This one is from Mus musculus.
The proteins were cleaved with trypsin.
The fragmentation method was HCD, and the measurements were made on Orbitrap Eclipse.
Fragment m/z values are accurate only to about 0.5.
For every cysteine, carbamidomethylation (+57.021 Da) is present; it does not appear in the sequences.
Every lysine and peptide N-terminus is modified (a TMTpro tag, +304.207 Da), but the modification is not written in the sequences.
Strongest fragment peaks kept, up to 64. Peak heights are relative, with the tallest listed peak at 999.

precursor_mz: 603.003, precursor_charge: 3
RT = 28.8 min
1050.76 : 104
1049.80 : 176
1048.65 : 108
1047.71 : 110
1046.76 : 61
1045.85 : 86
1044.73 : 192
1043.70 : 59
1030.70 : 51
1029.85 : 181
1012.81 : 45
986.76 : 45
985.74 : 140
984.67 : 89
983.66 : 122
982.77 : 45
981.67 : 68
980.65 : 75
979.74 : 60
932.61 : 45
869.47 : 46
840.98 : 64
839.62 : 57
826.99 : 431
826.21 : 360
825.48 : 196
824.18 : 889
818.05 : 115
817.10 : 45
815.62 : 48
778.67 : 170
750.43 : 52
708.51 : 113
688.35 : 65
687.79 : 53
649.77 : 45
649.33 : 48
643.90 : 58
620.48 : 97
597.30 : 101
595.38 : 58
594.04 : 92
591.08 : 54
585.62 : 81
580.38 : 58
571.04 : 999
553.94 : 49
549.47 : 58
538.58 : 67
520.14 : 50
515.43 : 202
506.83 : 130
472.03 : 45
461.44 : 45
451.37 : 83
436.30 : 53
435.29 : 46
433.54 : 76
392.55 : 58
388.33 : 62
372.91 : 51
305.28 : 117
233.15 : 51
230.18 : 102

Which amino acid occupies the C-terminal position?
K, that is, lysine.

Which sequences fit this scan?
SEQEPGGGPGRK (secure)

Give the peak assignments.
m/z 451.37: y1
m/z 1029.85: y8
m/z 708.51: y11^2
m/z 392.55: b1
m/z 778.67: b4
m/z 433.54: y1-H2O
m/z 571.04: y9-H2O^2
m/z 597.30: prec-H2O^3
m/z 1030.70: y8+i

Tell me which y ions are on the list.
y1, y8 and y11.

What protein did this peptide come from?
Bromodomain-containing protein 1 (Brd1, G5E8P1), residues 832 to 843.

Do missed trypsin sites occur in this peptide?
1, on the C-terminal side of R11.